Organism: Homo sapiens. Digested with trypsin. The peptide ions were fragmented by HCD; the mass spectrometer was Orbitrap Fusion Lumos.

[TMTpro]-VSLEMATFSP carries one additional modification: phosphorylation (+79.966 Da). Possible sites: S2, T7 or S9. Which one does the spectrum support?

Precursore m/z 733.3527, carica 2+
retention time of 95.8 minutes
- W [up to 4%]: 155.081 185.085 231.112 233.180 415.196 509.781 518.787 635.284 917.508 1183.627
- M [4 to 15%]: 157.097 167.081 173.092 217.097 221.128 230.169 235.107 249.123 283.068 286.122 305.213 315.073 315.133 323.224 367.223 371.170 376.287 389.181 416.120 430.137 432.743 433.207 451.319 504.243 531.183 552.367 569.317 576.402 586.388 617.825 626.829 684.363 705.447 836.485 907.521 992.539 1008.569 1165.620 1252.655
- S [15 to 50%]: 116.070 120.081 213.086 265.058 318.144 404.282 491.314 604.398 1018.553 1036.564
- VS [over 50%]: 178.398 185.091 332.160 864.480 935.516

The modified residue is S9: [TMTpro]-VSLEMATFS[Phospho]P. When tested against y2 at 283.068, y3 at 430.137 and b7 at 1036.564, the placement at S9 holds and the placement at T7 does not. b5 at 864.480, b6 at 935.516 and b7 at 1036.564 will fit S9 but will not fit S2.

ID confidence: very high, 99%
Interpreted peaks: y1 (116.070); y2 (283.068); y3 (430.137); y4 (531.183); b1 (404.282); b2 (491.314); b3 (604.398); b5 (864.480); b6 (935.516); b7 (1036.564); b8 (1183.627); y2-H3PO4 (185.091); y2-H2O (265.058); y3-H3PO4 (332.160); y4-H3PO4 (433.207); y5-H3PO4 (504.243); y6-H3PO4 (635.284); b3-H2O (586.388); b6-H2O (917.508); b7-H2O (1018.553); b8-H2O (1165.620); b9-H3PO4 (1252.655); a1 (376.287); a3 (576.402); a5 (836.485); a6 (907.521); a7 (1008.569); p-H3PO4++ (684.363); internal-AT-H2O (155.081); internal-AT (173.092); internal-TF-CO (221.128); internal-TF-H2O (231.112); internal-TF (249.123); internal-FS[Phospho] (315.073); internal-TFS[Phospho] (416.120); imm. F (120.081); cleaved tag (305.213)